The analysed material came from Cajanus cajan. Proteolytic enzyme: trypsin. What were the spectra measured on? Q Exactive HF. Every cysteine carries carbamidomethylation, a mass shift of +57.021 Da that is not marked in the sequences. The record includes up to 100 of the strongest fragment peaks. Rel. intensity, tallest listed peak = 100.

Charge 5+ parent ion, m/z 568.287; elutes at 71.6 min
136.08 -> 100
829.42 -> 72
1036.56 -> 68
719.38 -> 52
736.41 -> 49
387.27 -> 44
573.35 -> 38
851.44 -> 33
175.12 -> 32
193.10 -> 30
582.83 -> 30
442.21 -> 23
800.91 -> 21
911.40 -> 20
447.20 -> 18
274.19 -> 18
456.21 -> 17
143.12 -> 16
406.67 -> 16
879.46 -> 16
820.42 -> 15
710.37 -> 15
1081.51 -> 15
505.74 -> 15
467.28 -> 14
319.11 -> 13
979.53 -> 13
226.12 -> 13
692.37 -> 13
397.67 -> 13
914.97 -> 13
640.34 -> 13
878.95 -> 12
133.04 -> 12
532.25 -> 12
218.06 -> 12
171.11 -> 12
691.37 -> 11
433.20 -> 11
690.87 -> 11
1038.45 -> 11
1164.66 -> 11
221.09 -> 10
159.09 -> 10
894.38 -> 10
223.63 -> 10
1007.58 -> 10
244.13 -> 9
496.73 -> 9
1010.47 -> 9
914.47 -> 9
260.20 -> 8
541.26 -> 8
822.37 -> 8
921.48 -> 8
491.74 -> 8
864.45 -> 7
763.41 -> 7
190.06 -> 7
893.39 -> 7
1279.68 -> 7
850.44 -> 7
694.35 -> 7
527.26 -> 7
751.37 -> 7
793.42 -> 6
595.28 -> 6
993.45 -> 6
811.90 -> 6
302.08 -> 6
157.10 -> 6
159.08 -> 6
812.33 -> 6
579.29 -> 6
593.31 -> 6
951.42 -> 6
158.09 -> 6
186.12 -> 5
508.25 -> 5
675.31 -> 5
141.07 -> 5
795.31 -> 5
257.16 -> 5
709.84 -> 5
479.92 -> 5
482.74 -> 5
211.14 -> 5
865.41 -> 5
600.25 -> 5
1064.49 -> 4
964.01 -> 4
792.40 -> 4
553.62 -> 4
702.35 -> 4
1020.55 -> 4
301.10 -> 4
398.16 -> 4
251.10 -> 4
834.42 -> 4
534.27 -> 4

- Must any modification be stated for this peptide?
  No modifications to list.

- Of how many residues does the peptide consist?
  It has 26 residues.

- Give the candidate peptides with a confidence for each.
  CGTALDHGVVAVGYGTDKGKDYWIVR (99%)

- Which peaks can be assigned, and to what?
  Imm-Y (136.08), y14^2+ (829.42), y8 (1036.56), y12^2+ (719.38), y5 (736.41), y3 (387.27), y4 (573.35), y6 (851.44), y1 (175.12), internal GY-CO (193.10), y9^2+ (582.83), y13^2+ (800.91), b9 (911.40), b9-H2O^2+ (447.20), y2 (274.19), b9^2+ (456.21), internal VA-CO (143.12), b8^2+ (406.67), y15^2+ isotope (879.46), y14-H2O^2+ (820.42), y12-H2O^2+ (710.37), b11 (1081.51), b10^2+ (505.74), b3 (319.11), y7 (979.53), b8-H2O^2+ (397.67), y16^2+ isotope (914.97), y10^2+ (640.34), y15^2+ (878.95), a1 (133.04), b11-H2O^2+ (532.25), b2 (218.06), internal VA (171.11), y11^2+ isotope (691.37), y11^2+ (690.87), y9 (1164.66), internal GY (221.09), Imm-W (159.09), internal DK (244.13), b10-H2O^2+ (496.73), b10 (1010.47), y16^2+ (914.47), b11^2+ (541.26), a2 (190.06), b9-H2O (893.39), y10 (1279.68), internal GV (157.10), internal GT (159.08), b8 (812.33), y1-NH3 (158.09), internal KG (186.12), internal GT-H2O (141.07), y2-NH3 (257.16), y12^3+ (479.92), b6-H2O (600.25), y17^2+ (964.01), y13-NH3^2+ (792.40), b3-H2O (301.10), y6-NH3 (834.42), y13^3+ (534.27)